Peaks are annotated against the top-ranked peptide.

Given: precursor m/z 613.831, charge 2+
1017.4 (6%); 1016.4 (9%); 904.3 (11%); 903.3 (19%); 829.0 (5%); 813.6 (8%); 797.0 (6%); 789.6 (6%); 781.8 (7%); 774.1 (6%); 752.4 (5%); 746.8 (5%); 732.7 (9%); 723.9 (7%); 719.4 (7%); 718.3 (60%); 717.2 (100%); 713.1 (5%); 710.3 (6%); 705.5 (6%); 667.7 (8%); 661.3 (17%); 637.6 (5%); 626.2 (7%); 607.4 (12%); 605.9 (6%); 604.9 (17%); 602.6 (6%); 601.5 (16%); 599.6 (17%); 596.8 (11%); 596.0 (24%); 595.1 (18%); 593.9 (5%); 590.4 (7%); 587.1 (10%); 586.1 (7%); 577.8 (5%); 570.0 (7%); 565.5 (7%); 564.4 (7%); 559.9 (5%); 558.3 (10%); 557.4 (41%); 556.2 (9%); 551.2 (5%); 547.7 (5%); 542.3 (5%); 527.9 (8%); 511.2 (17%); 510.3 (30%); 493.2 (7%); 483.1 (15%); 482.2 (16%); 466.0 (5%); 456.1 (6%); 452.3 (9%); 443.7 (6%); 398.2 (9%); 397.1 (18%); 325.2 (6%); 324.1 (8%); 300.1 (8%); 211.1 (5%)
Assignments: 717.2 y7, 903.3 y8, 452.3 y8^2, 1016.4 y9, 557.4 y10^2, 211.1 b2, 324.1 b3, 510.3 b4, 607.4 b5, 482.2 a4, 604.9 parent-18^2, 718.3 y7 iso1, 904.3 y8 iso1, 1017.4 y9 iso1
Best candidate: LPLWPSAESAR - very strong, 99%
PTMs: none
Formula: C56H87N15O16
Calculated mass: 1225.6455 Da
Share of listed intensity explained: 45%
Bond coverage: 5 of 10
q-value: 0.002
Measured neutral mass: 1225.647 Da
Order not fixed by the main ion series: S6-R11

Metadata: Enzymatic digestion was performed using trypsin. The peptide ions were fragmented by CID. The fragment scans are low resolution (about ±0.5 m/z).